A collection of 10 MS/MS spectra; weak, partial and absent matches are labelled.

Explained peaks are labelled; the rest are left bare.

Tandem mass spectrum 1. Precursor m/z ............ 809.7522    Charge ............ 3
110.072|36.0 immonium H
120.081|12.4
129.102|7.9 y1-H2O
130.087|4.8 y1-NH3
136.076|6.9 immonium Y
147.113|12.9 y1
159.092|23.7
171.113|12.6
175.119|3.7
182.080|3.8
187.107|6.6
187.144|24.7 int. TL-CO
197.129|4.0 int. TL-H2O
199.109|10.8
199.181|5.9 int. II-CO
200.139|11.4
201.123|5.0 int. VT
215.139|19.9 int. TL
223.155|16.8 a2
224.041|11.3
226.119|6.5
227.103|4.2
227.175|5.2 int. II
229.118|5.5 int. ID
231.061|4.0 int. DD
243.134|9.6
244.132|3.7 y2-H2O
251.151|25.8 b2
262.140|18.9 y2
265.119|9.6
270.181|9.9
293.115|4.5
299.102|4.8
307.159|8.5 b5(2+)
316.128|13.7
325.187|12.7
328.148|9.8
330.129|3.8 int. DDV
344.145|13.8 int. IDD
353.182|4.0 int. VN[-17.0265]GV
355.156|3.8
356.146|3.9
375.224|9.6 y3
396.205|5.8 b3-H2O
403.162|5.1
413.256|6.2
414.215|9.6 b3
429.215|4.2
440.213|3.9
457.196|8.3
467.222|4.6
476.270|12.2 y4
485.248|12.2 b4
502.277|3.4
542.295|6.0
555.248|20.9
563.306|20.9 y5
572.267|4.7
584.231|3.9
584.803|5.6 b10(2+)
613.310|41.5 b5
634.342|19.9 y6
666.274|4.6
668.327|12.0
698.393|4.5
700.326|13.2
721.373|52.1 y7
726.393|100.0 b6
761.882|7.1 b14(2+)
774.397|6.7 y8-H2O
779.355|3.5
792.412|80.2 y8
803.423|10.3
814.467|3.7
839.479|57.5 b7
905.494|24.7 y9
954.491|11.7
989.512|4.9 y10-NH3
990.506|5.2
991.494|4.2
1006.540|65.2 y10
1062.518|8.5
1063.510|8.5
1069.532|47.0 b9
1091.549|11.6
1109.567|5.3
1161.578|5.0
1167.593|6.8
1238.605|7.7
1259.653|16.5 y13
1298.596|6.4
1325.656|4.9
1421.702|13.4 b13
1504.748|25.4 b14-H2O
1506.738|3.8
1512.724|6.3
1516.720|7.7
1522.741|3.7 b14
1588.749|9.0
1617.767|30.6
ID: HIYAQIIDDVN[-17.0265]GVTLASASTLDK 70%

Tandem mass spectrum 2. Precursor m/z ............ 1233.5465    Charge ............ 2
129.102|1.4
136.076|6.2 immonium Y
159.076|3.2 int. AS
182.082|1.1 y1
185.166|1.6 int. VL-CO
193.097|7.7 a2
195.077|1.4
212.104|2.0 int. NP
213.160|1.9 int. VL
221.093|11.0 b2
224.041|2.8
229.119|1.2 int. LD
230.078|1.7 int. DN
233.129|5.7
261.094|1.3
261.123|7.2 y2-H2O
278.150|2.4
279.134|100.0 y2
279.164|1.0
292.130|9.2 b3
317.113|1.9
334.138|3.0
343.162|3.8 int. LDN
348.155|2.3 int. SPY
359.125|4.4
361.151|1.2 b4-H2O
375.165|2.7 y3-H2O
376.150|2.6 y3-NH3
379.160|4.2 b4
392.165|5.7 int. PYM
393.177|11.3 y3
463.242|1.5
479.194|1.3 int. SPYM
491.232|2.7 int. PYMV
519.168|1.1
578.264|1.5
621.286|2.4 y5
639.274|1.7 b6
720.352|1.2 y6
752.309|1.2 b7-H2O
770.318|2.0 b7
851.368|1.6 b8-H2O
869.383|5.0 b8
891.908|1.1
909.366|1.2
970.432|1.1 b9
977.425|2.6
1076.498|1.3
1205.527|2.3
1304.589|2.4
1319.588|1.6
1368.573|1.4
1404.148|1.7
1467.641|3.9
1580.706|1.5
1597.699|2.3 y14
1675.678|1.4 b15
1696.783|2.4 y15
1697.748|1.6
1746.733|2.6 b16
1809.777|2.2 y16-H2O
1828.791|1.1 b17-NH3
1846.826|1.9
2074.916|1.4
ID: GYASPYMVTDSDKMEAVLDNPY 99%
Monoisotopic mass: 2465.0767 Da
Stretches of unproven order: G1-Y2, P5-Y6, D10-E15, L18-D19

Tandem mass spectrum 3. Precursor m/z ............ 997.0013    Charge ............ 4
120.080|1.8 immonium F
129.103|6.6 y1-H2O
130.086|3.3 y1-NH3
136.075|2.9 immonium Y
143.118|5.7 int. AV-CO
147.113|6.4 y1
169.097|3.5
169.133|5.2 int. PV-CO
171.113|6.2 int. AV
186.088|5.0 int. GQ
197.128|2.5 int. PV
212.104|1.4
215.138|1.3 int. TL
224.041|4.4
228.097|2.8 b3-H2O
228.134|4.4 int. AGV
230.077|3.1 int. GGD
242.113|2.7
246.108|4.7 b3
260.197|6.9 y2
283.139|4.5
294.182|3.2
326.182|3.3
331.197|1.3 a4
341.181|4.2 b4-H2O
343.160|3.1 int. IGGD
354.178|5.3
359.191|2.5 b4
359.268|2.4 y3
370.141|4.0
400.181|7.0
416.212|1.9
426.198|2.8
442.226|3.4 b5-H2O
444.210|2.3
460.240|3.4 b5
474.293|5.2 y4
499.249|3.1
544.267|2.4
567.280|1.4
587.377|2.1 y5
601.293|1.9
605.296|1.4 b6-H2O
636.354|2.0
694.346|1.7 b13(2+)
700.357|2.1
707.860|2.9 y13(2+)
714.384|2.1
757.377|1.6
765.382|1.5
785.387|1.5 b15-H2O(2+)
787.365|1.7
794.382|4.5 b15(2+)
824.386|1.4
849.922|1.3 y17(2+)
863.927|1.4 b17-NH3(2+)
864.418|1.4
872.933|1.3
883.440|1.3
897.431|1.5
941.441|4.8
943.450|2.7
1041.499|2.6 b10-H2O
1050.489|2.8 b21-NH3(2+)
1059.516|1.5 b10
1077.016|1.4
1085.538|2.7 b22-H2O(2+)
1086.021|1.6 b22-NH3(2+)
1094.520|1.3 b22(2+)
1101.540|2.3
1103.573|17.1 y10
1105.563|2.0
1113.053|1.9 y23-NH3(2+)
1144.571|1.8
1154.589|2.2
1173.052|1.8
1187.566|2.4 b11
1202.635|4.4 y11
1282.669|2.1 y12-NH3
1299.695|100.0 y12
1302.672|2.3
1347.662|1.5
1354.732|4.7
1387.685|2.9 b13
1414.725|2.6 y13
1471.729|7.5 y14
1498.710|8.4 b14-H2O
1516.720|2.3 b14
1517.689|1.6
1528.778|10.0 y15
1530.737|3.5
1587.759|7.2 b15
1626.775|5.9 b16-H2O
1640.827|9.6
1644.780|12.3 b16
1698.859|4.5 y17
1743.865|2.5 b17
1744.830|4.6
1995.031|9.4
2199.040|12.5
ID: SGTLTYEAVHQLSEAGVGQSTAVGIGGDPVN[-17.0265]GTNFIDVLK 55%; SGTLTYEAVHQLSEAGVGQSTAVGIGGDPVNGTN[-17.0265]FIDVLK 20%
Positional isomers that this scan does not fully resolve.

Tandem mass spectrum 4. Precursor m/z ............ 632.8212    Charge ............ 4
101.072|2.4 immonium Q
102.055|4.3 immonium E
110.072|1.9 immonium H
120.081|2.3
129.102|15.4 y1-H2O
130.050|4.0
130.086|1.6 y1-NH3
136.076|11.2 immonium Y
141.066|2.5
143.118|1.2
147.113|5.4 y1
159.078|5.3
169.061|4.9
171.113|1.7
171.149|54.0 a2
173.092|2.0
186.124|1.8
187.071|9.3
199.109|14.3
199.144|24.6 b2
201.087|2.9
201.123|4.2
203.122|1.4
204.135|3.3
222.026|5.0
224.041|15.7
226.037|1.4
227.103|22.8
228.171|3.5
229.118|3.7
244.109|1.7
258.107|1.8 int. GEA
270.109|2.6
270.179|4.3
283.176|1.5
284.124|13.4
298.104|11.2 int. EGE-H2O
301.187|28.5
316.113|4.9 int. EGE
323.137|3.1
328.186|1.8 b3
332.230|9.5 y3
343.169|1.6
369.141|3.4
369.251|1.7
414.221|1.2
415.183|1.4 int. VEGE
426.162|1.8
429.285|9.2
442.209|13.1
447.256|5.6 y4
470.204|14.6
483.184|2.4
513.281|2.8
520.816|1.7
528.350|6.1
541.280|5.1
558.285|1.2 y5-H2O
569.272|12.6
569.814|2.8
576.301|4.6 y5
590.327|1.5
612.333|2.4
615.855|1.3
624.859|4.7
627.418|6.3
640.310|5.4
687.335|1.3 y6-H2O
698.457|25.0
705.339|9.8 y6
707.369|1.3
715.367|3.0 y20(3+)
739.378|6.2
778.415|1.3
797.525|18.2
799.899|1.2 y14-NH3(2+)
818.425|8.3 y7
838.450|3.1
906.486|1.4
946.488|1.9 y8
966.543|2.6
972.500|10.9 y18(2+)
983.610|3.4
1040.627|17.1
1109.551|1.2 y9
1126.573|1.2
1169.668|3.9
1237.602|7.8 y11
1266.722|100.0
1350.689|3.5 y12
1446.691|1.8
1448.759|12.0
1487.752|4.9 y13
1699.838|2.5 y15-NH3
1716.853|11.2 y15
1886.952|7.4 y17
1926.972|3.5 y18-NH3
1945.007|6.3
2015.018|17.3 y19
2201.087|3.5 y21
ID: VVEGEAGGITQHIGAYQIEEN[+0.9840]GKK 99%
Monoisotopic mass: 2527.2554 Da
From protein: Translation initiation factor IF-2 (infB, P17889)
Stretches of unproven order: G8-I9, T10-Q11, G14-A15, G22-K23

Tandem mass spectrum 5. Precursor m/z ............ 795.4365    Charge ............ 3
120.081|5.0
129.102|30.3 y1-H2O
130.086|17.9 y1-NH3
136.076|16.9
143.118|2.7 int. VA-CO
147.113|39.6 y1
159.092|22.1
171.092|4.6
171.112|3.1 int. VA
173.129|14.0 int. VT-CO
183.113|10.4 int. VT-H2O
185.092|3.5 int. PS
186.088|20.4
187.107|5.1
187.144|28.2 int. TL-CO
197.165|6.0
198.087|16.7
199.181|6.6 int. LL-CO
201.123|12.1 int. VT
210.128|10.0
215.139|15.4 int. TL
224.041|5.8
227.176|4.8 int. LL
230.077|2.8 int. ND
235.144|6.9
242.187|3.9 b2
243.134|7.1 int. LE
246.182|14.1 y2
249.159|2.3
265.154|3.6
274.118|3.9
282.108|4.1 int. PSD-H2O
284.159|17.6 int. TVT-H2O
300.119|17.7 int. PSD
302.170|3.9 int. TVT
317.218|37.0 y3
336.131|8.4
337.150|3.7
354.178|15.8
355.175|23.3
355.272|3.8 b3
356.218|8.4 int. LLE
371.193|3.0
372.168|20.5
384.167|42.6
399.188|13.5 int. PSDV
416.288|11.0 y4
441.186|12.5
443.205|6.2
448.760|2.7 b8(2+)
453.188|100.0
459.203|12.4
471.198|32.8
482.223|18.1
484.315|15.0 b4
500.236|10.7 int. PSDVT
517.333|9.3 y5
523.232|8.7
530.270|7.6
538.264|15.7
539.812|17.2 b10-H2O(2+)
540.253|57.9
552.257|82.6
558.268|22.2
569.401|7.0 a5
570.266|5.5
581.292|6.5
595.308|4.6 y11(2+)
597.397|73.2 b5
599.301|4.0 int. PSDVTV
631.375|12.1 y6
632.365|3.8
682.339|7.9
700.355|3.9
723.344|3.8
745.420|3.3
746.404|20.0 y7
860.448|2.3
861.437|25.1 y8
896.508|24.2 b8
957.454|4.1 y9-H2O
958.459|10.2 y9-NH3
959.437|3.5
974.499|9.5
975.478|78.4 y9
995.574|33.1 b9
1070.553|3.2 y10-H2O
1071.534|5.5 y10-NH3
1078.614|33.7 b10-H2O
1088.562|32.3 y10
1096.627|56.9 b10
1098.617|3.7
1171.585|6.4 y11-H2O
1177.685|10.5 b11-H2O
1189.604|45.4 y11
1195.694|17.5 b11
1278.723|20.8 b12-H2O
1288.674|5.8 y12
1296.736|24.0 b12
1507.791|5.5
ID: KLLEIPSDVTVTLNDN[+0.9840]NTVAVK 75%; KLLEIPSDVTVTLNDNN[+0.9840]TVAVK 20%
Positional isomers that this scan does not fully resolve.
From protein: Large ribosomal subunit protein uL6 (rplF, P46898)

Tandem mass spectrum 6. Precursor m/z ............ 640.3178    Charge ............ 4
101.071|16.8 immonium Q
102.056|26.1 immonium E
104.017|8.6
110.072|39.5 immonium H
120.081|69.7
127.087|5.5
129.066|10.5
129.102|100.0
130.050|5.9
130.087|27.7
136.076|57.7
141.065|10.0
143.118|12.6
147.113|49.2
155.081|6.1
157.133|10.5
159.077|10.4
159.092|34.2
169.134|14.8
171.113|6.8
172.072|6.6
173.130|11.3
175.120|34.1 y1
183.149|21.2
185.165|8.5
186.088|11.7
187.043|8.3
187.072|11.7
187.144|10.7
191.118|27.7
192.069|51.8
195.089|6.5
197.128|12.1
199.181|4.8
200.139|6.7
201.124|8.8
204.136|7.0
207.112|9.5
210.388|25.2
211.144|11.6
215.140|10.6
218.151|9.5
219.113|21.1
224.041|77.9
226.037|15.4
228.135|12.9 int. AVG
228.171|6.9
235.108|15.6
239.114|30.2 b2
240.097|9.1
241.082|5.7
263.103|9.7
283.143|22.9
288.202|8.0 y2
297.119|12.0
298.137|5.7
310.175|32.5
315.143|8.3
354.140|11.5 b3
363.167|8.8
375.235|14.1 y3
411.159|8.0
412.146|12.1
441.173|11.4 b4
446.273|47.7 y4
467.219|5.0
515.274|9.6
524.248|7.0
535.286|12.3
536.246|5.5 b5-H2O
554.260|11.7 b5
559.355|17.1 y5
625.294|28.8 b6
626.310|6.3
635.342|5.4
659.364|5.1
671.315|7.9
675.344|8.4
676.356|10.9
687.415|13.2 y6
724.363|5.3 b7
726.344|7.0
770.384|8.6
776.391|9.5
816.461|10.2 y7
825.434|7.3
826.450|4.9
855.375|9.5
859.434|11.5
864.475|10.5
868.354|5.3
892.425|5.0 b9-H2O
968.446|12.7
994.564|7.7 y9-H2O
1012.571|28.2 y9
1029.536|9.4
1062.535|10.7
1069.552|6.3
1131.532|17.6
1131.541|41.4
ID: THDSIAVGEDGPTHEPVEQLASLR 99%
Monoisotopic mass: 2557.2409 Da
From protein: Transketolase (tkt, P45694)
Stretches of unproven order: T1-H2, G8-E15, P16-V17

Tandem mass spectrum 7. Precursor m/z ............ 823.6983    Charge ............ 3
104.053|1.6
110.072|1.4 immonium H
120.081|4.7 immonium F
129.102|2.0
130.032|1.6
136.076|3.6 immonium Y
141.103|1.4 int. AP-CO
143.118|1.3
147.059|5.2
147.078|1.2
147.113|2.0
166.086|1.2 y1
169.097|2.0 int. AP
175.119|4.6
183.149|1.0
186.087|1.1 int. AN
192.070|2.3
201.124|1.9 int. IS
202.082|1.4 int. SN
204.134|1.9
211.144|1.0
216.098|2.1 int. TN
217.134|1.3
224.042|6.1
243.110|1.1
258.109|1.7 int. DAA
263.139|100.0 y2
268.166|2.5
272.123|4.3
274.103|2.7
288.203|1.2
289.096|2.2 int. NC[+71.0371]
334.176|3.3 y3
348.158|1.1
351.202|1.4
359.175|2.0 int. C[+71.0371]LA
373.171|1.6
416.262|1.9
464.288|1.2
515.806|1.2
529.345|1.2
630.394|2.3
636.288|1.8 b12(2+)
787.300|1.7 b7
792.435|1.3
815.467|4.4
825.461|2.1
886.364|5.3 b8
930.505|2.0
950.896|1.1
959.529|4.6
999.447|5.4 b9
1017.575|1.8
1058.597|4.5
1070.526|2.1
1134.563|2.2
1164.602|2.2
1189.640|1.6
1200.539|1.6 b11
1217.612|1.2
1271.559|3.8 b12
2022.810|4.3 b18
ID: YDAANHDVISNASC[+71.0371]TTNC[+71.0371]LAPF 90%
From protein: Glyceraldehyde-3-phosphate dehydrogenase 1 (gapA, P09124)

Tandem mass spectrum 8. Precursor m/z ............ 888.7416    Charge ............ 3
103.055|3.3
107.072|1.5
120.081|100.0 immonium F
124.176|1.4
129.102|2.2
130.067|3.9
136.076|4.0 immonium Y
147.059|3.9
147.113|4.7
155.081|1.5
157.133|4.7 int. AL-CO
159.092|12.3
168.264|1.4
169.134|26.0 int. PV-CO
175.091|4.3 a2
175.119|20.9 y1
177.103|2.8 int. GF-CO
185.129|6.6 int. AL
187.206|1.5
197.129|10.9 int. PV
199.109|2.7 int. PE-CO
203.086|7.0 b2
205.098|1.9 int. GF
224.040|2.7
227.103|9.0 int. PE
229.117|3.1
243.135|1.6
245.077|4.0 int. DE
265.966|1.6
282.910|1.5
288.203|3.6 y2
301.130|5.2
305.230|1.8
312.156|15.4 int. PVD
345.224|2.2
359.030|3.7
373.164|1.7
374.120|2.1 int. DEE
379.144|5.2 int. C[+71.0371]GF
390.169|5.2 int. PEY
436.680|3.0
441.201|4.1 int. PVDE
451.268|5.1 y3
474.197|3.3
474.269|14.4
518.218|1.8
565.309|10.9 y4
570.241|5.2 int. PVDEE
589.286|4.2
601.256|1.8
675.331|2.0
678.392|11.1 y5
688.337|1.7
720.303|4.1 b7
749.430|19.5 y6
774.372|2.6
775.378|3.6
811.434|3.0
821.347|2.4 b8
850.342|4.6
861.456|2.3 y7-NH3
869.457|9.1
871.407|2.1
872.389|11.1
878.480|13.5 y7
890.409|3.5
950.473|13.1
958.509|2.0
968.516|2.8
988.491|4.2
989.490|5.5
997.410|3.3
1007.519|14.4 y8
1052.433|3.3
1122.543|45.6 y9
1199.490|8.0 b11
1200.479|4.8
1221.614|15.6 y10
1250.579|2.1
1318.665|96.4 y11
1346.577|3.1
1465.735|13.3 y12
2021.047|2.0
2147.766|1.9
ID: MAPEYGATC[+71.0371]GFFPVDEEALNYLR 90%
From protein: Aconitate hydratase A (citB, P09339)

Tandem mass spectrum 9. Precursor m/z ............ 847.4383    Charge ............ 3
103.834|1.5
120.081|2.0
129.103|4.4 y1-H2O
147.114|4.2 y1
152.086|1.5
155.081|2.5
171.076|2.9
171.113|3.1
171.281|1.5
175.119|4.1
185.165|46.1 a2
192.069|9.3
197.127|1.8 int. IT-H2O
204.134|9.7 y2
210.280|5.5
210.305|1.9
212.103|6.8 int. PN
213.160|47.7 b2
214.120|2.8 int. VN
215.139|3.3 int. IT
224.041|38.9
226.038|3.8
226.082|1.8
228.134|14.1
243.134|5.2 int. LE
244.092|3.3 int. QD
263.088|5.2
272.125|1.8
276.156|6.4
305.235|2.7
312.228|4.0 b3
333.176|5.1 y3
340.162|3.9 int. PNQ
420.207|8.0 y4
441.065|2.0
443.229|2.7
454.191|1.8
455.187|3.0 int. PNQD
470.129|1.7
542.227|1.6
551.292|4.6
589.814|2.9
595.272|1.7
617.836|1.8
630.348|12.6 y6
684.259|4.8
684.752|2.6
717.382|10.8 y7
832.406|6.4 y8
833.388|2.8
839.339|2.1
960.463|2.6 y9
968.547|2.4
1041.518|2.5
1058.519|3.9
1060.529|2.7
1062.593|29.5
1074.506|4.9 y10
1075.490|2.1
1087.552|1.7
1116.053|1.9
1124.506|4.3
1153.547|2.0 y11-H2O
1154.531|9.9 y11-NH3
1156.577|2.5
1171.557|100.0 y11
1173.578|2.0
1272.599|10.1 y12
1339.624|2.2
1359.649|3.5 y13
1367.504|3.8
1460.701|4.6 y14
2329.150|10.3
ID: LVVNNGKLEITSTPNQDSPLSEGK 90%
Monoisotopic mass: 2539.3130 Da
From protein: Superoxide dismutase [Mn] (sodA, P54375)
Stretches of unproven order: L1-V2, N4-I10, P19-L20

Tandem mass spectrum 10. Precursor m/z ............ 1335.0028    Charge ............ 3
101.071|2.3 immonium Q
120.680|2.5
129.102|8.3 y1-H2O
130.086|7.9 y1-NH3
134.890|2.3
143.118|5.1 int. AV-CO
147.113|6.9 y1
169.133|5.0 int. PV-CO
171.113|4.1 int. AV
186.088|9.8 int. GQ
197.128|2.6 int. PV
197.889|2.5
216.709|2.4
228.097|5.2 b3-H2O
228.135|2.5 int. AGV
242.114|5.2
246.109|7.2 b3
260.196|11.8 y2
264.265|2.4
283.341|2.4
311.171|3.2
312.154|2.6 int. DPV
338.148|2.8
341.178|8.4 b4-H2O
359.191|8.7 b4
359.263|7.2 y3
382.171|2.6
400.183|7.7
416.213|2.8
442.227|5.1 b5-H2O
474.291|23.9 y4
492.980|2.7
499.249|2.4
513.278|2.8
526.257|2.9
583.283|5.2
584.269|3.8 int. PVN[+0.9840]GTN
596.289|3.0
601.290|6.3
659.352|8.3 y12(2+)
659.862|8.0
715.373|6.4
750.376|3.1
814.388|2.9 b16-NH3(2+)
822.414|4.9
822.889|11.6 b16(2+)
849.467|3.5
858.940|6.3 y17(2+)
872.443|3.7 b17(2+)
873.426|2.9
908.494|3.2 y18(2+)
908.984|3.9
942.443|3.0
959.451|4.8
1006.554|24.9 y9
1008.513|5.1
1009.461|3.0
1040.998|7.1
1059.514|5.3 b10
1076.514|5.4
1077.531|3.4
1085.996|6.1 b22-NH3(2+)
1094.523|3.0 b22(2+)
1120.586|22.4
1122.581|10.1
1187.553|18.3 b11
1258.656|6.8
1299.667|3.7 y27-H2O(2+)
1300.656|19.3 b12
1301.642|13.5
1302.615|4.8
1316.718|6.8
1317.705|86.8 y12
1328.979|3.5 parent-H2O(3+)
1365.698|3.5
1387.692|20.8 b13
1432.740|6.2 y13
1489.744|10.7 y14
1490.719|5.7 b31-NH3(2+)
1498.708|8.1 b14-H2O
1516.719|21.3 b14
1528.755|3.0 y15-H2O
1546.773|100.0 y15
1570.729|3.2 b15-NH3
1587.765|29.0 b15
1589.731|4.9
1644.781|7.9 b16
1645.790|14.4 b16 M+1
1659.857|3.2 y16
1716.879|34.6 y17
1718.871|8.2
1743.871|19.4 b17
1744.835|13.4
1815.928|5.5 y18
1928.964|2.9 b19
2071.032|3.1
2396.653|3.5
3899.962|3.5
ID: SGTLTYEAVHQLSEAGVGQSTAVGIGGDPVN[+0.9840]GTNFIDVLK 85%
Monoisotopic mass: 4001.9858 Da
From protein: Succinate--CoA ligase [ADP-forming] subunit alpha (sucD, P80865)
Stretches of unproven order: S1-T3, T5-H10, G18-Q19, S20-A22, P29-N31, G32-I36

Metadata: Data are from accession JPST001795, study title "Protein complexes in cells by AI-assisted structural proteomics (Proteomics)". Sample source (organism): Bacillus subtilis subsp. subtilis str. 168. In-cell crosslinking mass spectrometry (DSSO crosslinker) and co-fractionation mass spectrometry were combined to identify protein–protein interactions in Bacillus subtilis 168. The interactions were then modelled with AlphaFold-Multimer. A whole-cell label-free proteome of untreated cells was used to estimate protein abundance. Digest: trypsin. The peptides were measured on Q Exactive.